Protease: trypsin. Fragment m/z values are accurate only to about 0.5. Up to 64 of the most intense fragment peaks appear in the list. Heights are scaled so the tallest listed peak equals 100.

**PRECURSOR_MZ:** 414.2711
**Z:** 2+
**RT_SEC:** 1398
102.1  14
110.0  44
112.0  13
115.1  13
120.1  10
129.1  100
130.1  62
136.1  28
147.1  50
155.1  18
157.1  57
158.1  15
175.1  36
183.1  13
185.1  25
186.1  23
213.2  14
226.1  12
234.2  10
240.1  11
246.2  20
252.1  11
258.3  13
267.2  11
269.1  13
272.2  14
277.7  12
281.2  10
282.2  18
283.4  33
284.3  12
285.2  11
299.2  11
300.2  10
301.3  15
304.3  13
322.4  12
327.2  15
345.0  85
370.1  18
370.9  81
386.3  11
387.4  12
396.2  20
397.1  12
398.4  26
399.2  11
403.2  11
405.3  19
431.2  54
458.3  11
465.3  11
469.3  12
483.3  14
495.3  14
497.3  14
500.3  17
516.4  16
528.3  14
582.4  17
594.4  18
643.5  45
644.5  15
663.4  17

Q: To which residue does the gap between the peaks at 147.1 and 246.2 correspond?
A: Measured gap 99.1 versus residue mass 99.1: a match to valine (V).

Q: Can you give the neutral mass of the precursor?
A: 826.528 Da; that is (m/z − 1.00728) times 2.

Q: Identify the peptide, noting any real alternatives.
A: SPGKLVVK (0.99)

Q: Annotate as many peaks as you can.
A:
* 147.1 = y1
* 246.2 = y2
* 458.3 = y4
* 643.5 = y6
* 322.4 = y6++
* 370.9 = y7++
* 185.1 = b2
* 370.1 = b4
* 483.3 = b5
* 582.4 = b6
* 129.1 = y1-H2O
* 327.2 = y3-H2O
* 465.3 = b5-H2O
* 663.4 = b7-H2O
* 157.1 = a2
* 405.3 = prec-H2O++
* 644.5 = y6 isotope

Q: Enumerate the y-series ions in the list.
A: y1, y2, y4, y6 and y7.